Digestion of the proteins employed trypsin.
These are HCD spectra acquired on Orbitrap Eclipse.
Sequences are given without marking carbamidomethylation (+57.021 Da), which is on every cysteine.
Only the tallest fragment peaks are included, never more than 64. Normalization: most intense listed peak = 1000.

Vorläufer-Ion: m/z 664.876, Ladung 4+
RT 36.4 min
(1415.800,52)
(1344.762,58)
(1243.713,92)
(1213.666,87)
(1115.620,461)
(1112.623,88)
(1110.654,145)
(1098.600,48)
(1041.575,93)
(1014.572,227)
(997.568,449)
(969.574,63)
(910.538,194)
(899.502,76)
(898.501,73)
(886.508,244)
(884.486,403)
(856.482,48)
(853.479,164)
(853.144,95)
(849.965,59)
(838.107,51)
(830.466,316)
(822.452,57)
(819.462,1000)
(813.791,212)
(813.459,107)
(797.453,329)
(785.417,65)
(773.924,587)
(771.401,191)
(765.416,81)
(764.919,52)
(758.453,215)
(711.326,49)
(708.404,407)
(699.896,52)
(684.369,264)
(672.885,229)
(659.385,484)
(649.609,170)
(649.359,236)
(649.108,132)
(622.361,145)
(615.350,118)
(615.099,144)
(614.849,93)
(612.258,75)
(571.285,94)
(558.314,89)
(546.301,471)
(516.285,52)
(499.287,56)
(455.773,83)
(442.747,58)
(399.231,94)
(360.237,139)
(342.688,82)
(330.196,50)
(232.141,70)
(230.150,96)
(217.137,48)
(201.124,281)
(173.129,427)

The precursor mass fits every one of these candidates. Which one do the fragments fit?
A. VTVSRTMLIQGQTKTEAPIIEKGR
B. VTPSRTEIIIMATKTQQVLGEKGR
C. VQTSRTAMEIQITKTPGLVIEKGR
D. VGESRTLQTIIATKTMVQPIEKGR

(B)

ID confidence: 0.99
Fragment annotation: 232.141 y2 | 360.237 y3 | 546.301 y5 | 659.385 y6 | 330.196 y6++ | 758.453 y7 | 886.508 y8 | 1014.572 y9 | 1115.620 y10 | 558.314 y10++ | 1243.713 y11 | 622.361 y11++ | 1344.762 y12 | 672.885 y12++ | 1415.800 y13 | 708.404 y13++ | 773.924 y14++ | 516.285 y14+++ | 830.466 y15++ | 819.462 y22+++ | 614.849 y22++++ | 853.144 y23+++ | 201.124 b2 | 771.401 b7 | 884.486 b8 | 442.747 b8++ | 997.568 b9 | 499.287 b9++ | 1110.654 b10 | 1098.600 y10-NH3 | 699.896 y13-NH3++ | 764.919 y14-H2O++ | 765.416 y14-NH3++ | 813.459 b15-NH3++ | 173.129 a2 | 969.574 a9 | 230.150 TK internal | 571.285 PSRTE internal | 684.369 PSRTEI internal | 615.099 y22++++ iso1 | 615.350 y22++++ iso2 | 853.479 y23+++ iso1